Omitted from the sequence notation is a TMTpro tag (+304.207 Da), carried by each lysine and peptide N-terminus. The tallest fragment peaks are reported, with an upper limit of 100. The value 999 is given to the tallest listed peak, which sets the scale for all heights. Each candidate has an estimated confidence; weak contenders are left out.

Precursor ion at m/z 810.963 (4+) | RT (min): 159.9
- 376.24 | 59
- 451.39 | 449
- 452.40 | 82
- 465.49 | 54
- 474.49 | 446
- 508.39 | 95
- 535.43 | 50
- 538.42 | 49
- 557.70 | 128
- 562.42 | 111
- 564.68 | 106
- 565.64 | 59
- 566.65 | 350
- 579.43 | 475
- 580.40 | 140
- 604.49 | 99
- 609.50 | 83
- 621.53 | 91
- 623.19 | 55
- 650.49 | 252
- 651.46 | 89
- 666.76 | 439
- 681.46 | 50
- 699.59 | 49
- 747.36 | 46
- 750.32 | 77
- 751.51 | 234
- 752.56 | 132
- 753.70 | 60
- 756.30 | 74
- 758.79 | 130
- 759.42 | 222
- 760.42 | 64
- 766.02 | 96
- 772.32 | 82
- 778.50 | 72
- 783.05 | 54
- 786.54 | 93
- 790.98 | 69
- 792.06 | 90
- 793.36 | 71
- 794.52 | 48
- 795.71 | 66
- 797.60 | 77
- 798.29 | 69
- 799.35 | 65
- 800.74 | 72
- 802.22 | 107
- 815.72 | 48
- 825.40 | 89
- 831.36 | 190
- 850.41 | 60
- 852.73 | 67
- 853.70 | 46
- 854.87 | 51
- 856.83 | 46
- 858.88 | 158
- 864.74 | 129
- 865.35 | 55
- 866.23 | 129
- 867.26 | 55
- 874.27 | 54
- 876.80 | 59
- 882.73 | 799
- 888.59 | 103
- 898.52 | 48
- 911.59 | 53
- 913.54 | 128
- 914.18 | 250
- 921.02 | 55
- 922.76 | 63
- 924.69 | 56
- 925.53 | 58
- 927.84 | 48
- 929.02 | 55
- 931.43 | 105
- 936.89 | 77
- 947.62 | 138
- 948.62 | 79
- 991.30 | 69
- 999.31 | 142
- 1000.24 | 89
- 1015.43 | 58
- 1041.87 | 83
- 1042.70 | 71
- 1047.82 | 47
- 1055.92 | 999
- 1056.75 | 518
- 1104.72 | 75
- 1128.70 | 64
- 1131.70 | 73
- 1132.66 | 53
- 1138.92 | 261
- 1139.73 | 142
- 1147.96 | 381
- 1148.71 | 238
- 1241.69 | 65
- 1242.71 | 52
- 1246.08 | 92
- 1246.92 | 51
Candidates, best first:
1) WLPAGDALLQM[+15.9949]ITIH[+15.9949]LPSPVTAQK (85%)
Modified residues: oxidation on M11 and oxidation on H15; Elemental formula: C136[13C]14H244N32[15N]4O40S; Monoisotopic mass: 3239.8237 Da; Backbone bonds with an ion: 11 of 23; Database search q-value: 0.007; Species: Homo sapiens; Measured neutral mass: 3239.823 Da
What each peak is:
y1: 451.39
y2: 579.43
y3: 650.49
y4: 751.51
y6: 947.62
y6++: 474.49
y8: 1131.70
y8++: 566.65
b2: 604.49
b8: 1128.70
b9: 1241.69
b13++: 866.23
b15++: 999.31
b16++: 1055.92
b18++: 1147.96
b20++: 1246.08
y2-NH3: 562.42
b14-H2O++: 913.54
y1 M+1: 452.40
y2 M+1: 580.40
y3 M+1: 651.46
y4 M+1: 752.56
y6 M+1: 948.62
y8 M+1: 1132.66
b9 M+1: 1242.71

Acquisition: Organism(s): Homo sapiens. Experimental condition: strain: HEK293T; material: cultured cells; extract: AHA-labelled newly synthesized proteins, streptavidin enrichment. Protease used: trypsin. MS instrument: Orbitrap Fusion Lumos | fragmentation: CID. Fragments were measured at unit resolution, so match them within 0.5 m/z.